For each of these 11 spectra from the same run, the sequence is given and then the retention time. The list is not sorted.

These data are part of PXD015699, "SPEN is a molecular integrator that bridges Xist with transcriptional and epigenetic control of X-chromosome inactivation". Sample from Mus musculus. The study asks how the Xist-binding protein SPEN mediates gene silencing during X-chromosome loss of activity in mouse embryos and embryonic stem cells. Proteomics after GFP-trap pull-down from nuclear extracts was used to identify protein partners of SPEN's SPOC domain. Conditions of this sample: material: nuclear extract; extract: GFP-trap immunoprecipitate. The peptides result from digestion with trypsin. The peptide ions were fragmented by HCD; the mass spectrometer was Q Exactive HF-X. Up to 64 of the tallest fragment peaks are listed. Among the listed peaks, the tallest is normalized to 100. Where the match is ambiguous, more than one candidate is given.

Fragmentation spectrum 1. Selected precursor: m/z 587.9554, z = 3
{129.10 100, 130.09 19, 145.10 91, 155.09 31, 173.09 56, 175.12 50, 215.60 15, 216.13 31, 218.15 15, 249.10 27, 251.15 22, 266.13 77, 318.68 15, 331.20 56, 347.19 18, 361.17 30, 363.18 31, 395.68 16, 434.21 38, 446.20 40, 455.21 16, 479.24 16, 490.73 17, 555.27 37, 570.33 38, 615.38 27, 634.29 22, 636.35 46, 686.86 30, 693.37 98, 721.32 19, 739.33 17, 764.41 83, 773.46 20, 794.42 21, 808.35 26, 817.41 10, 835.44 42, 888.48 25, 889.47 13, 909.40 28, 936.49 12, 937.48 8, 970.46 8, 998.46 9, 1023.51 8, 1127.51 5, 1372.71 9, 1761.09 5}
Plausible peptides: {"HQPTSTSSTAAGPAHPSK": "near certain, 99%"}
Labelled peaks: y3 at 331.20; y6 at 636.35; y6^2 at 318.68; y7 at 693.37; y7^2 at 347.19; y8 at 764.41; y9 at 835.44; y10 at 936.49; y11 at 1023.51; b2 at 266.13; b3 at 363.18; b7 at 739.33; b10 at 998.46; y1-H2O at 129.10; y1-NH3 at 130.09; y2-H2O at 216.13; b2-NH3 at 249.10; b6-H2O at 634.29; b7-H2O at 721.32; b7-H2O^2 at 361.17; b8-H2O at 808.35; b9-H2O at 909.40; b9-H2O^2 at 455.21; b10-H2O^2 at 490.73; a10 at 970.46; int(TA-CO) at 145.10; int(TA) at 173.09
tR = 17.5 min

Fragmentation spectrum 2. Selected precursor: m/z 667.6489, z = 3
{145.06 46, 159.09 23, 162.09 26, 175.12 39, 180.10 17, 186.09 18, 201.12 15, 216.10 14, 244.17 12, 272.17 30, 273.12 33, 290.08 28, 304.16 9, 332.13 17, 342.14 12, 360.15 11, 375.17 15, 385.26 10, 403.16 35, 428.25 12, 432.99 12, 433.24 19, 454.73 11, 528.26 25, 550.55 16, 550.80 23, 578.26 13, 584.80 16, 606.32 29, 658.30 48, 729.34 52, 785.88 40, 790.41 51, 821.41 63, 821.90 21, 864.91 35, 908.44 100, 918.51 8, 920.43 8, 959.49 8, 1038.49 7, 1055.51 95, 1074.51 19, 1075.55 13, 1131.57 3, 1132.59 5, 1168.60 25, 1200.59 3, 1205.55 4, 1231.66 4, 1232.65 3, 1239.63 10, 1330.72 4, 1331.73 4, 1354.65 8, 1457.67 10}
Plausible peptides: {"SGQSALCDALFSSQSSKER": "near certain, 99%"}
Labelled peaks: y1 at 175.12; y2 at 304.16; y5 at 606.32; y7 at 821.41; y8 at 908.44; y8^2 at 454.73; y9 at 1055.51; y9^2 at 528.26; y10 at 1168.60; y10^2 at 584.80; y11 at 1239.63; y12 at 1354.65; y13 at 1457.67; y13^2 at 729.34; y14^2 at 785.88; y16^2 at 864.91; b2 at 145.06; b3 at 273.12; b4 at 360.15; y9-NH3 at 1038.49; y17-NH3^2 at 920.43; b4-H2O at 342.14; int(GQ) at 186.09; int(QS) at 216.10; int(CDA) at 290.08; int(LCD) at 332.13; int(SALC) at 375.17; int(ALCD) at 403.16
tR = 53.4 min

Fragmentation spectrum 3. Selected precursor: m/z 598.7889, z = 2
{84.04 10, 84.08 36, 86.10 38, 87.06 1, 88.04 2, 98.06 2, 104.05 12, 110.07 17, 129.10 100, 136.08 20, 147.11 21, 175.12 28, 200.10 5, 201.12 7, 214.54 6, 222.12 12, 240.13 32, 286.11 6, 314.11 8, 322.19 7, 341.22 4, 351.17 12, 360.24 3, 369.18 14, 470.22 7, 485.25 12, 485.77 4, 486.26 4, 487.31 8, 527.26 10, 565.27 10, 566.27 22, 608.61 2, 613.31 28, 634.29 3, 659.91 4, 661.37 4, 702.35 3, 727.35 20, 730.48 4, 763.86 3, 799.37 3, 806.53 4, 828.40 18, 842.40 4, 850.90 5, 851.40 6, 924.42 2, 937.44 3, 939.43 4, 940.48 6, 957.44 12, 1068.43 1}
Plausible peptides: {"(-17.03)-QKETNGAYFR": "near certain, 99%"}
Labelled peaks: y1 at 175.12; y2 at 322.19; y3 at 485.25; y5 at 613.31; y6 at 727.35; y7 at 828.40; y8 at 957.44; b2 at 240.13; b3 at 369.18; b4 at 470.22; y8-H2O at 939.43; b2-H2O at 222.12; b3-H2O at 351.17; a1 at 84.04; immonium K-NH3 at 84.08; immonium N at 87.06; immonium Y at 136.08
tR = 32.4 min

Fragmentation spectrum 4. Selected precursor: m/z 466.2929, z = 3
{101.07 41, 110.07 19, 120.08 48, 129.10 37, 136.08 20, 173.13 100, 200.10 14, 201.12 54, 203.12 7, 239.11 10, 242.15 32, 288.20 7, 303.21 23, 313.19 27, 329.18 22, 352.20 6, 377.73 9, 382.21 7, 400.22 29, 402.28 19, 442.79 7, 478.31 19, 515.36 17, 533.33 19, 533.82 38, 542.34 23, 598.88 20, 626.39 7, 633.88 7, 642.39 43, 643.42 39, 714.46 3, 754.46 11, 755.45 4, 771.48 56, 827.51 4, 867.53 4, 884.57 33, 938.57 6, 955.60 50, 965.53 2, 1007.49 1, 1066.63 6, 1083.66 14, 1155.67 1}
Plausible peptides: {"ISLQAIQQLVRK": "near certain, 99%"}
Labelled peaks: y2 at 303.21; y3 at 402.28; y4 at 515.36; y5 at 643.42; y6 at 771.48; y7 at 884.57; y7^2 at 442.79; y8 at 955.60; y8^2 at 478.31; y9 at 1083.66; y9^2 at 542.34; y10^2 at 598.88; y11^2 at 642.39; b2 at 201.12; b6 at 626.39; y1-H2O at 129.10; y6-NH3^2 at 377.73; y7-NH3 at 867.53; y8-NH3 at 938.57; y9-NH3 at 1066.63; y9-NH3^2 at 533.82; y11-NH3^2 at 633.88; a2 at 173.13; int(QA) at 200.10; int(LQ) at 242.15; int(LQA) at 313.19; int(SLQ) at 329.18; int(SLQA) at 400.22; immonium Q at 101.07
tR = 62.1 min

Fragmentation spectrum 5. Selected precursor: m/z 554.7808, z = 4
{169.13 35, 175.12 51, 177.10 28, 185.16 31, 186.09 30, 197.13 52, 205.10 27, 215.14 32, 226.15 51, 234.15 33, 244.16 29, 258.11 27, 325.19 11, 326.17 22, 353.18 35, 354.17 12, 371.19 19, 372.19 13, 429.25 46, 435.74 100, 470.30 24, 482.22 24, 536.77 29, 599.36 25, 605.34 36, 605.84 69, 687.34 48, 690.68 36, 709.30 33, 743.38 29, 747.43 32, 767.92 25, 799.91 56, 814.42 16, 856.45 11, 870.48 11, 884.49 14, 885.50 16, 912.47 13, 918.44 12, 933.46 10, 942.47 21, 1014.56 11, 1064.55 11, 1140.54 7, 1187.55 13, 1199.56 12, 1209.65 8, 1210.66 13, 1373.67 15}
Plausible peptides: {"FGQGDLPKSVDSDFRSVFSK": "near certain, 99%"}
Labelled peaks: y2 at 234.15; y7 at 870.48; y7^2 at 435.74; y9^2 at 536.77; y10 at 1187.55; y12 at 1373.67; y12^2 at 687.34; y14^2 at 799.91; y15^2 at 856.45; y17^2 at 942.47; b2 at 205.10; b17^2 at 918.44; b19^3 at 690.68; y17-H2O^2 at 933.46; b9-H2O at 912.47; a2 at 177.10; int(DLP) at 326.17
Probable co-eluting peptide: ELQELVQYPVEHPDKFLK, 4+, precursor 553.80. Ions: b3 at 371.19; y6 at 747.43; y7 at 884.49; y10 at 1209.65
tR = 63.8 min

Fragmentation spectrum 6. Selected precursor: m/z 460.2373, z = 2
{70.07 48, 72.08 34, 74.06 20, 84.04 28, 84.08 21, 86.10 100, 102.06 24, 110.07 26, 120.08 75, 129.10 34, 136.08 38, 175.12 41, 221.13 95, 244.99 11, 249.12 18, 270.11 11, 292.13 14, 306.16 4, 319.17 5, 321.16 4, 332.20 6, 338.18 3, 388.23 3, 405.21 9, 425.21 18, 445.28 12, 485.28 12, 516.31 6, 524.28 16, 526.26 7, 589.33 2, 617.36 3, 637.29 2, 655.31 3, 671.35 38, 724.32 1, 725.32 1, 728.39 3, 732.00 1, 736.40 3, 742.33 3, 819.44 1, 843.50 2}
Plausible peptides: {"TFFVSYR": "near certain, 99%"}
Labelled peaks: y1 at 175.12; y2 at 338.18; y3 at 425.21; y4 at 524.28; y5 at 671.35; b2 at 249.12; y2-NH3 at 321.16; a1 at 74.06; a2 at 221.13; immonium V at 72.08; immonium F at 120.08; immonium Y at 136.08
tR = 51.6 min

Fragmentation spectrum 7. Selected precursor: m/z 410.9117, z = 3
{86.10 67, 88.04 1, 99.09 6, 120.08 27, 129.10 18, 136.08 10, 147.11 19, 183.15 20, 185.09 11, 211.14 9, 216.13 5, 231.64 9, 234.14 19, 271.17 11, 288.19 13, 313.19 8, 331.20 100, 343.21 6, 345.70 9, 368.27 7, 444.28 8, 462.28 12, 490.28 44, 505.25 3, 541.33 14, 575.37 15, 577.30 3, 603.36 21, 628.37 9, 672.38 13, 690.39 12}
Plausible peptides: {"VRSFISPIPSK": "near certain, 99%"}
Labelled peaks: y1 at 147.11; y2 at 234.14; y3 at 331.20; y4 at 444.28; y5 at 541.33; y5^2 at 271.17; y6 at 628.37; b3 at 343.21; b4 at 490.28; b5 at 603.36; b6 at 690.39; b6^2 at 345.70; y1-H2O at 129.10; y2-H2O at 216.13; y3-H2O at 313.19; b2-NH3^2 at 120.08; b6-H2O at 672.38; a4 at 462.28; a5 at 575.37; int(PI-CO) at 183.15; int(SP) at 185.09; int(PI) at 211.14; immonium L/I at 86.10
tR = 42.7 min

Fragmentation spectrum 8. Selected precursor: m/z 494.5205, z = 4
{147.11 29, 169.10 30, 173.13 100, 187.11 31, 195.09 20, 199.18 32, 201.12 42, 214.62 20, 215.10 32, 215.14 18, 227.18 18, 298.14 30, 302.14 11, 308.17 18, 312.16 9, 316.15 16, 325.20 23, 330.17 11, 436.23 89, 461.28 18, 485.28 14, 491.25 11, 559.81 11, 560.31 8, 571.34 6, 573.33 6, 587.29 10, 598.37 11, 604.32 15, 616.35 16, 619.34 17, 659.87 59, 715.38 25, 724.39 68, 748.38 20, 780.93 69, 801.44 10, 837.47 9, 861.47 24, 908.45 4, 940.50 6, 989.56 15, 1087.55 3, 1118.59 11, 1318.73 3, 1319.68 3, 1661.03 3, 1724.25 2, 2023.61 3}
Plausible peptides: {"VDSLLESLEKIEKEQSK": "near certain, 99%"}
Labelled peaks: y1 at 147.11; y4 at 491.25; y5 at 619.34; y6 at 748.38; y7 at 861.47; y8 at 989.56; y9 at 1118.59; y9^2 at 559.81; y10^2 at 616.35; y11 at 1318.73; y11^2 at 659.87; y12^2 at 724.39; y13^2 at 780.93; y14^2 at 837.47; b2 at 215.10; b3 at 302.14; y12-H2O^2 at 715.38; a2 at 187.11; int(SL-CO) at 173.13; int(LL-CO) at 199.18; int(SL) at 201.12; int(LL) at 227.18; int(DSL-H2O) at 298.14; int(LES-H2O) at 312.16; int(DSL) at 316.15; int(LES) at 330.17
tR = 66.8 min

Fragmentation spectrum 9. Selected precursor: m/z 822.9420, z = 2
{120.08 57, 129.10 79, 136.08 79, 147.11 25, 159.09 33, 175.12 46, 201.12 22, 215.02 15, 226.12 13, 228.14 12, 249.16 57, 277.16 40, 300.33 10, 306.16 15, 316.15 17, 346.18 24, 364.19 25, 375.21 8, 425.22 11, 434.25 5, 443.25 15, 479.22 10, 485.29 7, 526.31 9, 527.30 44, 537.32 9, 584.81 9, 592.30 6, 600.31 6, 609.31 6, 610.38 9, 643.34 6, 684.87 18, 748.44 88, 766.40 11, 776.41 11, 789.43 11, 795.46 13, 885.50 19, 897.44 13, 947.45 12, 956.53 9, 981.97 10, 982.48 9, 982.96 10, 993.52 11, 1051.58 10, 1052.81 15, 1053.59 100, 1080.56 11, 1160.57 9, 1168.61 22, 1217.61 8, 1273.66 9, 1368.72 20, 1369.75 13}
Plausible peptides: {"LYSLDPAHPLLYSR": "near certain, 99%"}
Labelled peaks: y1 at 175.12; y3 at 425.22; y6 at 748.44; y7 at 885.50; y7^2 at 443.25; y8 at 956.53; y9 at 1053.59; y9^2 at 527.30; y10 at 1168.61; y10^2 at 584.81; y12 at 1368.72; y12^2 at 684.87; y13^2 at 766.40; b2 at 277.16; b3 at 364.19; b5 at 592.30; b8 at 897.44; y7-H2O^2 at 434.25; b3-H2O at 346.18; a2 at 249.16; int(SL) at 201.12; int(PAH) at 306.16; int(SLD) at 316.15; int(YSLD) at 479.22; immonium Y at 136.08
tR = 62.6 min

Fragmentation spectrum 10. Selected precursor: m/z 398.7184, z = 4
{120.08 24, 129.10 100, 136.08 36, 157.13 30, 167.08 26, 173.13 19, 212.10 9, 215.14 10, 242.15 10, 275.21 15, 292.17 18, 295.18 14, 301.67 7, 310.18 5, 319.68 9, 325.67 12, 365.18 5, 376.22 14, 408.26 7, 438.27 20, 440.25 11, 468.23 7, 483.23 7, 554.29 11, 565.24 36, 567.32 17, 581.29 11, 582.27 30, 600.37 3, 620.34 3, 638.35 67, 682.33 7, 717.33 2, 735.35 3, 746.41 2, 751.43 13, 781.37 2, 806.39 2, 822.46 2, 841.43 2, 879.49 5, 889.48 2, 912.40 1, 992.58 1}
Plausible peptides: {"EMKPNLGAIAEYKK": "near certain, 99%"}
Labelled peaks: y2 at 275.21; y3 at 438.27; y4 at 567.32; y5 at 638.35; y5^2 at 319.68; y6 at 751.43; y6^2 at 376.22; y7 at 822.46; y8 at 879.49; y8^2 at 440.25; y9 at 992.58; b8 at 841.43; y1-H2O at 129.10; y5-H2O at 620.34; b4-H2O at 468.23; b5-H2O at 582.27; int(LGA) at 242.15; immonium Y at 136.08
tR = 40.7 min

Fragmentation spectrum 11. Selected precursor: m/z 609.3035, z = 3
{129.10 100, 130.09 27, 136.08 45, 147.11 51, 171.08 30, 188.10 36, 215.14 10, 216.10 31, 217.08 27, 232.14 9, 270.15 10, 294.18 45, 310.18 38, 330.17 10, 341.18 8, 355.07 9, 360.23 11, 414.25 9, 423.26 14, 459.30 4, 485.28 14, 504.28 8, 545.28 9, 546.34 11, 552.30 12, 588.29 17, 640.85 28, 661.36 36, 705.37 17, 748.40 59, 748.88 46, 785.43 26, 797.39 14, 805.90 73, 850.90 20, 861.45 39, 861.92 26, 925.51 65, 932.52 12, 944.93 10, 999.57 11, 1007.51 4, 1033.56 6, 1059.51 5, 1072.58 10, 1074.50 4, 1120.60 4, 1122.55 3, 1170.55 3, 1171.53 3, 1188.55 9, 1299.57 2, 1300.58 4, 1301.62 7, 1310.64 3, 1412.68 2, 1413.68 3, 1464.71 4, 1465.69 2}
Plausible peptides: {"NTNSETRETLQELYK": "near certain, 98%"}
Labelled peaks: y1 at 147.11; y2 at 310.18; y3 at 423.26; y4 at 552.30; y10^2 at 640.85; y11^2 at 705.37; y12^2 at 748.88; y13^2 at 805.90; b2 at 216.10; y1-H2O at 129.10; y1-NH3 at 130.09; y13-NH3^2 at 797.39; a2 at 188.10; immonium Y at 136.08
tR = 42.2 min